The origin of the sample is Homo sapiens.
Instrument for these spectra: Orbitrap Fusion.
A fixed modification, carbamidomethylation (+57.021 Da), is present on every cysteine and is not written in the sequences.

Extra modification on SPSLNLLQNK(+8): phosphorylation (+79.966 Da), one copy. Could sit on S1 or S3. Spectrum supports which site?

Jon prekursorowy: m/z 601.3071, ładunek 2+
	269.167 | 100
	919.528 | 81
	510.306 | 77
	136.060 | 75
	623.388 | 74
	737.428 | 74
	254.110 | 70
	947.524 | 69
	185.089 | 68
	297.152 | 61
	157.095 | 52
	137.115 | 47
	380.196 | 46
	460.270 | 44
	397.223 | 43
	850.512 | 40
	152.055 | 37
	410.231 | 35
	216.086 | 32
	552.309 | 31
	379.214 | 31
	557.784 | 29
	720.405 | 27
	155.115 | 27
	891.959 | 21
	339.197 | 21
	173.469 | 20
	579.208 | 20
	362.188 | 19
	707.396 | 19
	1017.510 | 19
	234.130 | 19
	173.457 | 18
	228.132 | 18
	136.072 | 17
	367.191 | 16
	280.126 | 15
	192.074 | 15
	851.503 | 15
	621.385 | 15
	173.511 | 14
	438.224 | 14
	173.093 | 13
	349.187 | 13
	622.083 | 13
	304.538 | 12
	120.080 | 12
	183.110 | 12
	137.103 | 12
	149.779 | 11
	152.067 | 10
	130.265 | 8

The peptide is SPS(ph)LNLLQNK(+8), with the modification on S3. For b2 at 185.089, y9++ at 557.784 and y8 at 1017.510, S3 gives a match and placement on S1 gives none.

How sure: confident
Peak assignments: y2 at 269.17, y3 at 397.22, y4 at 510.31, y5 at 623.39, y6 at 737.43, y7 at 850.51, y8 at 1017.51, y9++ at 557.78, b2 at 185.09, b5 at 579.21, y1-H2O at 137.12, y3-H2O at 379.21, y3-NH3 at 380.20, y6-NH3 at 720.41, y8-H3PO4 at 919.53, y8-H3PO4++ at 460.27, b3-H3PO4 at 254.11, b4-H3PO4 at 367.19, b7-H3PO4 at 707.40, a2 at 157.10, prec-H3PO4++ at 552.31, int(LN) at 228.13, y7 iso1 at 851.50